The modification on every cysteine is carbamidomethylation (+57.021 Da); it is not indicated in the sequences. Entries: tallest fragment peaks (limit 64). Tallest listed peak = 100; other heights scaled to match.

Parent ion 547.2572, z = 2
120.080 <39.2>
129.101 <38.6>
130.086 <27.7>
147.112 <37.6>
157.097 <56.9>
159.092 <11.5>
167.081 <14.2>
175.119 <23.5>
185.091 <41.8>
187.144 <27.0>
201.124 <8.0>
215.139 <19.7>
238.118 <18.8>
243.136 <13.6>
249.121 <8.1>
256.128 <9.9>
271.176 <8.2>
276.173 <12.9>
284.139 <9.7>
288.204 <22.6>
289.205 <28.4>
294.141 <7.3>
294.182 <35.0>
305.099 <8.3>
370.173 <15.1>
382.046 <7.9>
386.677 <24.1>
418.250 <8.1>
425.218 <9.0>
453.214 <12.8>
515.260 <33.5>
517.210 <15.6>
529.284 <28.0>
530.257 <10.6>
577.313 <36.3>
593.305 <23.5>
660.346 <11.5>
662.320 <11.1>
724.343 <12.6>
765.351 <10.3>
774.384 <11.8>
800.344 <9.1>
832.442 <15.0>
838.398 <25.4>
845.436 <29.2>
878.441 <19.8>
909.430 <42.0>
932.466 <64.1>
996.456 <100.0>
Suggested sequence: PSANM(ox)PWFK (near certain, 98%)
Molecular formula: C51H72N12O13S; Calculated mass: 1092.5063 Da; Precursor error: -5.9 ppm; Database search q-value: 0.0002; Cleavage: one end was not made by the enzyme
Explained peaks: 147.112 -> y1, 294.182 -> y2, 577.313 -> y4, 724.343 -> y5, 838.398 -> y6, 909.430 -> y7, 996.456 -> y8, 185.091 -> b2, 256.128 -> b3, 370.173 -> b4, 517.210 -> b5, 800.344 -> b7, 129.101 -> y1-18, 130.086 -> y1-17, 276.173 -> y2-18, 660.346 -> y5-64, 845.436 -> y7-64, 932.466 -> y8-64, 167.081 -> b2-18, 238.118 -> b3-18, 157.097 -> a2, 515.260 -> prec-64^2, 284.139 -> internal PW, 120.080 -> Imm-F, 159.092 -> Imm-W

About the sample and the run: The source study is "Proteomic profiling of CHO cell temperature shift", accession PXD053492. Derived from Cricetulus griseus. Sample conditions: strain: CHO-K1 (monoclonal antibody producing); material: cells; medium: SFM-II; treatment: 37 °C (no shift). The protease used was trypsin. Setup: Orbitrap Eclipse, HCD.